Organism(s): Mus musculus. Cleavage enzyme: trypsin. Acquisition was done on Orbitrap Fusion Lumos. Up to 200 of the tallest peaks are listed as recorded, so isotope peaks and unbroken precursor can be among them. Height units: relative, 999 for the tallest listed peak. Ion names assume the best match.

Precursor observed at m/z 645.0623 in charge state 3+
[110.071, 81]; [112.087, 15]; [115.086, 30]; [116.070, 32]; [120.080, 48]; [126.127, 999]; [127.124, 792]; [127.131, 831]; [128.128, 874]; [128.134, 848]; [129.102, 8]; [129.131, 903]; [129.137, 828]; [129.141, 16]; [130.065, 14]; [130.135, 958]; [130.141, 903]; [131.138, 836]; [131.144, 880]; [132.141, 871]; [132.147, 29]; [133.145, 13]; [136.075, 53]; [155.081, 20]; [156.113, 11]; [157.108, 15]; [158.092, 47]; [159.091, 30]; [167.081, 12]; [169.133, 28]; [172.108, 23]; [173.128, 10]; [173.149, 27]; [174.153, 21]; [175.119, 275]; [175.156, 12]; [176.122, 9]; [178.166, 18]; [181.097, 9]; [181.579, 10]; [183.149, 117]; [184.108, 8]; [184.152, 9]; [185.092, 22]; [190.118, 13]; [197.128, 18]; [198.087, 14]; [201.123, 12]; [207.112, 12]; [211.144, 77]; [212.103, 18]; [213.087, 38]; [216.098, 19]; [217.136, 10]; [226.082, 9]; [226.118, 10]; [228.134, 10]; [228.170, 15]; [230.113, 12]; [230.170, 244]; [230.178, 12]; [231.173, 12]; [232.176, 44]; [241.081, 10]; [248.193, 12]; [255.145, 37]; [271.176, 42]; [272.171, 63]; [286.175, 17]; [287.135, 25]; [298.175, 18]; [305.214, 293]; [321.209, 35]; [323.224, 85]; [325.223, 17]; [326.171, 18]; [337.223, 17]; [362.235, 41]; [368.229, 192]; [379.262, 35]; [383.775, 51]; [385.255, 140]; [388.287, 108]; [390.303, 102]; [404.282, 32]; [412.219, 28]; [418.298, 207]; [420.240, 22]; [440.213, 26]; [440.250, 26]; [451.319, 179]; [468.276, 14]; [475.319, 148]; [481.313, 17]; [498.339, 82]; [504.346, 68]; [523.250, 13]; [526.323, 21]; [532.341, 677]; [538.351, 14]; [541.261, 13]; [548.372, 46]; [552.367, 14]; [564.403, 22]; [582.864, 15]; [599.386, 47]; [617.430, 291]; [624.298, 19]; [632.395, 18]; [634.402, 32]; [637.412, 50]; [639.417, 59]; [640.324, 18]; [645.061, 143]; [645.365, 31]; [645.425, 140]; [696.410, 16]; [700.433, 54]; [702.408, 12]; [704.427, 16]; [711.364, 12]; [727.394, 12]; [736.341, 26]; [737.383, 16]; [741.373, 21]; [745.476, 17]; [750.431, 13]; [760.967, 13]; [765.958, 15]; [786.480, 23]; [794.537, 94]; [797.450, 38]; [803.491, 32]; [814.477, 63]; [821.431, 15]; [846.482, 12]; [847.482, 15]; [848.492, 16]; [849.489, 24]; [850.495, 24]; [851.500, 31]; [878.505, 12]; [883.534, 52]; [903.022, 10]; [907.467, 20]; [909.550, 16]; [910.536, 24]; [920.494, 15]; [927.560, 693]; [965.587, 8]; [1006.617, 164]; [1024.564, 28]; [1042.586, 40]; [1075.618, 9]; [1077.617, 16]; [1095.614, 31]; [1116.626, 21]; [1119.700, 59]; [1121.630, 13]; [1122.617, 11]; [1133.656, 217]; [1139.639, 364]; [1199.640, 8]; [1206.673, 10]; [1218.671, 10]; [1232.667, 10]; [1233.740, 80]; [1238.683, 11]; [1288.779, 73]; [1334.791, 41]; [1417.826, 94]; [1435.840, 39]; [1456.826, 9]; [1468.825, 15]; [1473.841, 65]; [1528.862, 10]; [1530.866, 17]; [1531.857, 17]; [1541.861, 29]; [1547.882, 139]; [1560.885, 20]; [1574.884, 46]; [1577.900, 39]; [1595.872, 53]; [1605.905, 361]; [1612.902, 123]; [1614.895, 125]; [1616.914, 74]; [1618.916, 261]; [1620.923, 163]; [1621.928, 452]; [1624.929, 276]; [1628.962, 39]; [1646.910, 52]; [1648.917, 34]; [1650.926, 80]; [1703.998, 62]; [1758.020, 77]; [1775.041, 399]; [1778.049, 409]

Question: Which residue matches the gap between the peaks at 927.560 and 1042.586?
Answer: The gap amounts to 115.026; the matching residue is aspartate (D) at residue mass 115.027.

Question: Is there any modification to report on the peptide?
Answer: Yes, the peptide has a TMTpro tag on the N-terminus and a TMTpro tag on K2.

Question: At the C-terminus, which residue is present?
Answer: Arginine, symbol R.

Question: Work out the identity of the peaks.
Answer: [(175.12, "y(1)"), (385.26, "y(3)"), (498.34, "y(4)"), (599.39, "y(5)"), (700.43, "y(6)"), (814.48, "y(7)"), (927.56, "y(8)"), (1042.59, "y(9)"), (1139.64, "y(10)"), (786.48, "y(11)^2+"), (362.24, "b(1)"), (794.54, "b(2)"), (1006.62, "b(4)"), (1119.70, "b(5)"), (1233.74, "b(6)"), (1334.79, "b(7)"), (1435.84, "b(8)"), (157.11, "y(1)-H2O"), (158.09, "y(1)-NH3"), (271.18, "y(2)-NH3"), (368.23, "y(3)-NH3"), (481.31, "y(4)-NH3"), (797.45, "y(7)-NH3"), (909.55, "y(8)-H2O"), (910.54, "y(8)-NH3"), (1121.63, "y(10)-H2O"), (1122.62, "y(10)-NH3"), (1417.83, "b(8)-H2O"), (765.96, "b(9)-H2O^2+"), (1628.96, "b(10)-NH3"), (645.06, "parent^3+"), (326.17, "internal PDL"), (440.21, "internal PDLN"), (541.26, "internal PDLNT"), (112.09, "immonium R-NH3"), (305.21, "whole tag"), (126.13, "reporter"), (127.12, "reporter"), (127.13, "reporter"), (128.13, "reporter"), (128.13, "reporter"), (129.13, "reporter"), (129.14, "reporter"), (129.14, "reporter"), (130.14, "reporter"), (130.14, "reporter"), (131.14, "reporter"), (131.14, "reporter"), (132.14, "reporter"), (132.15, "reporter"), (133.15, "reporter"), (176.12, "y(1) isotope")]

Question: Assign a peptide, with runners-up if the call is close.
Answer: [TMTpro]-GK[TMTpro]PDLNTTLPIR
Match probability: 99%

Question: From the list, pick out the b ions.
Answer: b1, b2, b4, b5, b6, b7 and b8.

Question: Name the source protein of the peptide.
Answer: Methyl-CpG-binding domain protein 2 (Mbd2, Q9Z2E1), residues 238 to 249.